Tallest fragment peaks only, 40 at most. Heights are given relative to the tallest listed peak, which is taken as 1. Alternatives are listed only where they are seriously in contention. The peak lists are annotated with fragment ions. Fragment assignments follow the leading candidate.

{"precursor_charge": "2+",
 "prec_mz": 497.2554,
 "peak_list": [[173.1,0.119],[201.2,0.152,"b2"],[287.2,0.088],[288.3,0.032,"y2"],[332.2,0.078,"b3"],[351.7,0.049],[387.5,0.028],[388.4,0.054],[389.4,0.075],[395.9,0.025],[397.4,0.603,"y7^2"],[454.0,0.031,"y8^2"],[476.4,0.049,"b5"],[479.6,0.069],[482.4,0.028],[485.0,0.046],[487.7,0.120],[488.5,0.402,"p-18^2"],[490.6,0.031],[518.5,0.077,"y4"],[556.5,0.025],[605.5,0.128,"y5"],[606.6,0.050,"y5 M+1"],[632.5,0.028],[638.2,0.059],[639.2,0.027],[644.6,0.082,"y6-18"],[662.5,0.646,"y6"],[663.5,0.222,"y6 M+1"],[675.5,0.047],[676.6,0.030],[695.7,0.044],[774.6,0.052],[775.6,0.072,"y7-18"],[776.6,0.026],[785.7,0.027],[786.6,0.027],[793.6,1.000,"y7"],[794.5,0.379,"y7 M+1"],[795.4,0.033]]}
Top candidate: SLMGSETLR
Confidence: very strong
Elemental formula: C40H72N12O15S; Mass error: +0.2 ppm; Matched intensity: 78%; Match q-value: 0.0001; Precursor neutral mass: 992.496 Da; Order taken from the database: E6-T7, L8-R9

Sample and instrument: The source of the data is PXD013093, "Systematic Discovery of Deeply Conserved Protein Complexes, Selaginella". Sample from Selaginella moellendorffii. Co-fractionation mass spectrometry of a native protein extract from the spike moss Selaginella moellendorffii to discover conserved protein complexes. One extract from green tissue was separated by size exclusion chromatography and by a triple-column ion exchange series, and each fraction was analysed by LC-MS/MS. Recorded for this sample: run type: fraction series; material: green tissue; extract: native protein extract, size exclusion chromatography; fraction: SEC fraction 26. The enzyme used for digestion was trypsin. Instrument = Orbitrap Fusion Lumos. Low-resolution MS/MS; allow 0.5 m/z on fragment masses.